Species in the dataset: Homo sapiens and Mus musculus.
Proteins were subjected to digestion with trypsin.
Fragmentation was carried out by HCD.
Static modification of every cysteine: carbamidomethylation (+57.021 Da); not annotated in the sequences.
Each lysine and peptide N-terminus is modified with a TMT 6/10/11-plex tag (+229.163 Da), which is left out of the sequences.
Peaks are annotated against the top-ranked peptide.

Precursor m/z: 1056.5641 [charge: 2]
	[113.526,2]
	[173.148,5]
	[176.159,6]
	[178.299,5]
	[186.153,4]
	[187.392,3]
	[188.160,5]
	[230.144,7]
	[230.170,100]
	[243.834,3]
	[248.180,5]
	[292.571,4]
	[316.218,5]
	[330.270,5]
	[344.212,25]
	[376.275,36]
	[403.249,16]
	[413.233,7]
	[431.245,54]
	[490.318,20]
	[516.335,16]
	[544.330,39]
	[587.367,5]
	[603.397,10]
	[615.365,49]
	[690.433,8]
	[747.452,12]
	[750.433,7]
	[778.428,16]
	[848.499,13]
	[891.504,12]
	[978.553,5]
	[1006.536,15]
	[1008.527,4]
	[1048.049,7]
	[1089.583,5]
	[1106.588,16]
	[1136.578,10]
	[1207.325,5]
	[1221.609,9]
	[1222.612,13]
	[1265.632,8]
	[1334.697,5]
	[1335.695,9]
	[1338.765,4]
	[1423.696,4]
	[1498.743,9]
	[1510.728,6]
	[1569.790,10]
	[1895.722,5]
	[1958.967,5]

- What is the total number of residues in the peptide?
  15 residues.

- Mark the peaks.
  - 230.170: tag ion
- 316.218: a(1)+
- 344.212: b(1)+
- 376.275: y(1)+
- 403.249: a(2)+
- 413.233: b(2)-H2O+
- 431.245: b(2)+
- 490.318: y(2)+
- 516.335: a(3)+
- 544.330: b(3)+
- 587.367: a(4)+
- 603.397: y(3)+
- 615.365: b(4)+
- 690.433: y(4)+
- 747.452: y(5)+
- 750.433: a(5)+
- 778.428: b(5)+
- 848.499: y(6)+
- 891.504: b(6)+
- 1006.536: b(7)+
- 1048.049: p-NH3++
- 1106.588: y(8)+
- 1221.609: y(9)+
- 1222.612: y(9)+ isotope
- 1334.697: y(10)+
- 1335.695: y(10)+ isotope

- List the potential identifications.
  NSIAYLDEETGSLNK
Posterior probability: 99%

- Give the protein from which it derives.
  Collagen alpha-2(I) chain (Col1a2, Q01149, Mus musculus), residues 1280 to 1294.